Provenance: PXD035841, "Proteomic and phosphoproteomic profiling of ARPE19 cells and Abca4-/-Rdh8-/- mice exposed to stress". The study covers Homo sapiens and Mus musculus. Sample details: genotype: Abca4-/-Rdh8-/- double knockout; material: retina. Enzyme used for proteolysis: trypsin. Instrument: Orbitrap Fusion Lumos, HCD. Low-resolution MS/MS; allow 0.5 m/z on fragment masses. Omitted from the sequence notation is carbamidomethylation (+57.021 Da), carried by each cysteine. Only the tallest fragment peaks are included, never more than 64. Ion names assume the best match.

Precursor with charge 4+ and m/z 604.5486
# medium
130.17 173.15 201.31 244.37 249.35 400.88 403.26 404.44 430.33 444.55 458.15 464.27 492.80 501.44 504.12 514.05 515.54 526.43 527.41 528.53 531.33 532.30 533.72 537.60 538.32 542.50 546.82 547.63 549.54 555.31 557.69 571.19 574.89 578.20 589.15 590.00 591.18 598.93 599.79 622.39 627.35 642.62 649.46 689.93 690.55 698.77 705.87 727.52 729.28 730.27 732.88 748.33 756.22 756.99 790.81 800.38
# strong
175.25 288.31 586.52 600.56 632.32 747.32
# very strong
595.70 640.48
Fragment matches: 175.25 (y1 +R); 288.31 (y2 +L); 403.26 (y3 +D); 531.33 (y4 +Q); 632.32 (y5 +T); 747.32 (y6 +D); 492.80 (b8++); 542.50 (b9++ +V); 598.93 (b10++ +L); 649.46 (b11++ +T); 698.77 (b12++ +V); 727.52 (b13++ +G); 595.70 (b17+++); 800.38 (y7-H2O); 640.48 (b11-H2O++); 689.93 (b12-H2O++); 532.30 (y4 13C); 748.33 (y6 13C)
Hits:
1) TTACYHHLVLTVGGSADTQDLR - 98%
Modifications: only the fixed ones
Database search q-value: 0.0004
Protein's organism: Mus musculus
Neutral mass: 2414.165 Da
Order not shown by the fragments: T1-L8, G14-A16